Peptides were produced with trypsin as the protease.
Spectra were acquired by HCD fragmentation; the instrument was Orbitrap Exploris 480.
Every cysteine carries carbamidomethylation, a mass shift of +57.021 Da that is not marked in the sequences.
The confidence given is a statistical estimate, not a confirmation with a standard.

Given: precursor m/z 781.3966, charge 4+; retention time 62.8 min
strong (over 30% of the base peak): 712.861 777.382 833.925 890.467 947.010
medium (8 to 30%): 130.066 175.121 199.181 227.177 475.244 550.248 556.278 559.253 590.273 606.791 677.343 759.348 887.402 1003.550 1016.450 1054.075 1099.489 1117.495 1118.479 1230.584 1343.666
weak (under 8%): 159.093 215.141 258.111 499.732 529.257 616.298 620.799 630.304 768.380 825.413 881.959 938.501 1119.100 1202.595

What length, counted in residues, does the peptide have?
The peptide is 25 residues long.

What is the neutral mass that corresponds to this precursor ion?
With 1.00728 as the proton mass, (m/z − 1.00728) × 4 = 3121.557 Da.

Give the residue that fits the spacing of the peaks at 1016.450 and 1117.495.
With a residue mass of 101.048, threonine (T) matches the gap of 101.045.

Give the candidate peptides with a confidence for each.
GREWTEQETLLLLEALELHRDDWNR
Match confidence: 0.99
Also possible: n/a

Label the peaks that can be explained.
y(13) 2+ at 833.925; y(14) 2+ at 890.467; y(12) 2+ at 777.382; y(15) 2+ at 947.010; y(11) 2+ at 712.861; y(3) at 475.244; b(10) at 1230.584; b(6) at 759.348; y(16) 2+ at 1003.550; b(9)-H2O at 1099.489; y(17) 2+ at 1054.075; b(9)-H2O 2+ at 550.248; b(9) at 1117.495; b(8) at 1016.450; b(10)-H2O 2+ at 606.791; b(9) 2+ at 559.253; b(11) at 1343.666; b(7) at 887.402; y(4) at 590.273; int LL-CO at 199.181; y(10) 2+ at 677.343; y(1) at 175.121; int LL at 227.177; y(8) 2+ at 556.278; y(14)-NH3 2+ at 881.959; b(5) at 630.304; y(9) 2+ at 620.799; y(15)-NH3 2+ at 938.501; a(10) at 1202.595; y(12)-H2O 2+ at 768.380; imm. W at 159.093; b(4) at 529.257; y(13)-NH3 2+ at 825.413; int TL at 215.141; y(7) 2+ at 499.732; int EQ at 258.111

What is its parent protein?
SWI/SNF complex subunit SMARCC2 (LOC113499562, A0A7E5W5W6), residues 603 to 627.

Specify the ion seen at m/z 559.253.
The ion b(9) 2+ accounts for m/z 559.253: the first 9 residues (GREWTEQET), charge 2+.

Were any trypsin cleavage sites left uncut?
2 left uncut: after R2 and R20.